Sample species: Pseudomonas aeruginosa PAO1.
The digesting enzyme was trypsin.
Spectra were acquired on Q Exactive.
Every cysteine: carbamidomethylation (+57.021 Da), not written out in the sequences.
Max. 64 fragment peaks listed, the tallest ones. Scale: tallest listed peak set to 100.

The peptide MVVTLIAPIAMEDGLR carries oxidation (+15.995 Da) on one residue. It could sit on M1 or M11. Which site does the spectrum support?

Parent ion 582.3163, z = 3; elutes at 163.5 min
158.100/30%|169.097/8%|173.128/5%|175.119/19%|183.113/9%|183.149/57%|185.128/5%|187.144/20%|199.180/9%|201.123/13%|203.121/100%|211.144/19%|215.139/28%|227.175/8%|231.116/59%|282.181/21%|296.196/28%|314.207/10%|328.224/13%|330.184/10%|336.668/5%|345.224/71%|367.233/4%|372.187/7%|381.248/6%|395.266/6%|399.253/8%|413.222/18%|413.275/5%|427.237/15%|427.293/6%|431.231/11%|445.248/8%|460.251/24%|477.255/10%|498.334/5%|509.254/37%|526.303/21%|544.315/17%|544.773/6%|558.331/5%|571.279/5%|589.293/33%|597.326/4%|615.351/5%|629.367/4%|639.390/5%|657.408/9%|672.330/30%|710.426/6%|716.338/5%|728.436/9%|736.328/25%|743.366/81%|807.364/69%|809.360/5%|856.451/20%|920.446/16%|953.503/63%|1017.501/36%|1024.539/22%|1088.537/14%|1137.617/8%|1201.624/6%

Result: site M11, MVVTLIAPIAM(ox)EDGLR. The ion evidence from b2 at 231.116, y9++ at 509.254 and y7 at 807.364 matches a modified M11 and not a modification on M1.

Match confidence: firm
Annotation: 175.119 = y1 +R | 345.224 = y3 +GL | 460.251 = y4 +D | 589.293 = y5 +E | 736.328 = y6 +M(ox) | 807.364 = y7 +A | 920.446 = y8 +I | 1017.501 = y9 +P | 509.254 = y9++ | 1088.537 = y10 +A | 544.773 = y10++ | 1201.624 = y11 +I | 231.116 = b2 +MV | 330.184 = b3 +V | 431.231 = b4 +T | 544.315 = b5 +L | 728.436 = b7 +IA | 571.279 = y5-H2O | 672.330 = y6-CH4SO | 743.366 = y7-CH4SO | 856.451 = y8-CH4SO | 953.503 = y9-CH4SO | 477.255 = y9-CH4SO++ | 1024.539 = y10-CH4SO | 1137.617 = y11-CH4SO | 413.222 = b4-H2O | 526.303 = b5-H2O | 639.390 = b6-H2O | 710.426 = b7-H2O | 203.121 = a2 | 169.097 = AP internal | 173.128 = VT-CO internal | 183.113 = VT-H2O internal | 183.149 = PI-CO internal | 185.128 = IA internal | 187.144 = TL-CO internal | 199.180 = LI-CO internal | 201.123 = VT internal | 211.144 = PI internal | 215.139 = TL internal | 227.175 = LI internal | 282.181 = IAP internal | 296.196 = VTL-H2O internal | 314.207 = VTL internal | 328.224 = TLI internal | 395.266 = LIAP internal | 413.275 = VVTL internal | 427.293 = VTLI internal